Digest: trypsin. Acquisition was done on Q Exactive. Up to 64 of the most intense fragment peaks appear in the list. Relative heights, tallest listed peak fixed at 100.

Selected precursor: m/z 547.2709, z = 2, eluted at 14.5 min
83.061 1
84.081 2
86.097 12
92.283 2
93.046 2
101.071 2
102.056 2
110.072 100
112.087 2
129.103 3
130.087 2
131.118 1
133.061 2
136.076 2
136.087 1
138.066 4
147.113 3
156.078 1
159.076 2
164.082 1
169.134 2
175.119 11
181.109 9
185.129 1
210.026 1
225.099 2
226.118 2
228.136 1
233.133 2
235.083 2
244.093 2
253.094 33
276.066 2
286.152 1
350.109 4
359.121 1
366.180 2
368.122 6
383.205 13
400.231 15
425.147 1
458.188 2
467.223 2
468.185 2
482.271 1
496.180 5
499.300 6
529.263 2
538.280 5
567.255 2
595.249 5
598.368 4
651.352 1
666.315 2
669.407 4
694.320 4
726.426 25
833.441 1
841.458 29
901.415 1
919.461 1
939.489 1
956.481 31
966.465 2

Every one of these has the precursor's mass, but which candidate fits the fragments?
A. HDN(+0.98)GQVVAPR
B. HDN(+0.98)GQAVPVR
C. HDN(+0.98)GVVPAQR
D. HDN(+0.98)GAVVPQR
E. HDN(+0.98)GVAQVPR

D, HDN(+0.98)GAVVPQR.

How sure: confident, 99%
Peak annotations:
m/z 101.071: imm Q
m/z 110.072: imm H
m/z 112.087: imm R-NH3
m/z 175.119: y_1+
m/z 225.099: a_2+
m/z 226.118: int PQ
m/z 228.136: int GAV
m/z 235.083: b_2-H2O+
m/z 244.093: int N(+0.98)GA
m/z 253.094: b_2+
m/z 286.152: y_2-NH3+
m/z 350.109: b_3-H2O+
m/z 359.121: int DN(+0.98)GA
m/z 368.122: b_3+
m/z 383.205: y_3-NH3+
m/z 400.231: y_3+
m/z 425.147: b_4+
m/z 468.185: a_5+
m/z 482.271: y_4-NH3+
m/z 496.180: b_5+
m/z 499.300: y_4+
m/z 567.255: a_6+
m/z 595.249: b_6+
m/z 598.368: y_5+
m/z 669.407: y_6+
m/z 694.320: b_7+
m/z 726.426: y_7+
m/z 841.458: y_8+
m/z 901.415: b_9-H2O+
m/z 956.481: y_9+